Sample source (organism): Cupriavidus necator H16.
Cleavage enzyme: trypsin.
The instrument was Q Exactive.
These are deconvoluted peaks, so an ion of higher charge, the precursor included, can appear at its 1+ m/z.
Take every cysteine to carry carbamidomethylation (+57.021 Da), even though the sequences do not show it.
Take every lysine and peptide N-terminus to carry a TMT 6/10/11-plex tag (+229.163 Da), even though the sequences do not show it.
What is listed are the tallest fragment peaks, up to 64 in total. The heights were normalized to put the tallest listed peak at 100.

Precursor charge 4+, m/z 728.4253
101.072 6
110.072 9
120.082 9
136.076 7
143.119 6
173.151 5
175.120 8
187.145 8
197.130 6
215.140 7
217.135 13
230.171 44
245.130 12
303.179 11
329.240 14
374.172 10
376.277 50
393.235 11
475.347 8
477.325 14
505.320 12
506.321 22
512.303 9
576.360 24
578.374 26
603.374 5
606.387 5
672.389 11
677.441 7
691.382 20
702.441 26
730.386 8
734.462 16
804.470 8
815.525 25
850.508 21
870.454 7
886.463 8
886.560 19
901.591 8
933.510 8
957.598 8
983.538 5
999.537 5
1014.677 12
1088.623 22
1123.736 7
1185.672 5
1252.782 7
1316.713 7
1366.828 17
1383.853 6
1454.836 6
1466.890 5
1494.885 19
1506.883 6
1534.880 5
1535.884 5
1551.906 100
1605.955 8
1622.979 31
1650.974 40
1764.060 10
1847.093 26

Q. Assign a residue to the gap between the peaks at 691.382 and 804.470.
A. Gap 113.088: leucine or isoleucine (L/I), residue mass 113.084.

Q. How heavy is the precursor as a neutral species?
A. 2909.672 Da. Working: subtract the proton mass 1.00728 from the m/z, then multiply by 4.

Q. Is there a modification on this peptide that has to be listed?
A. No modifications to list.

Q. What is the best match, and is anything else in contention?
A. SKVQLHTNQGVITIELDAEK, probability 99%

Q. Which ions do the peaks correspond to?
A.
* 101.072 = immonium Q
* 110.072 = immonium H
* 187.145 = internal IT-CO
* 197.130 = internal IT-H2O
* 215.140 = internal IT
* 230.171 = intact tag
* 376.277 = y1
* 505.320 = y2
* 576.360 = y3
* 691.382 = y4
* 804.470 = y5
* 901.591 = b4
* 933.510 = y6
* 1014.677 = b5
* 1252.782 = b7
* 1366.828 = b8
* 1466.890 = a9
* 1494.885 = b9
* 1534.880 = b10-NH3
* 1535.884 = b10-NH3 13C
* 1551.906 = b10
* 1622.979 = a11
* 1650.974 = b11
* 1764.060 = b12
* 1847.093 = b13-H2O

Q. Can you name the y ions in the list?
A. y1, y2, y3, y4, y5 and y6.

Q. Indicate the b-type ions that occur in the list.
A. b4, b5, b7, b8, b9, b10, b11 and b12.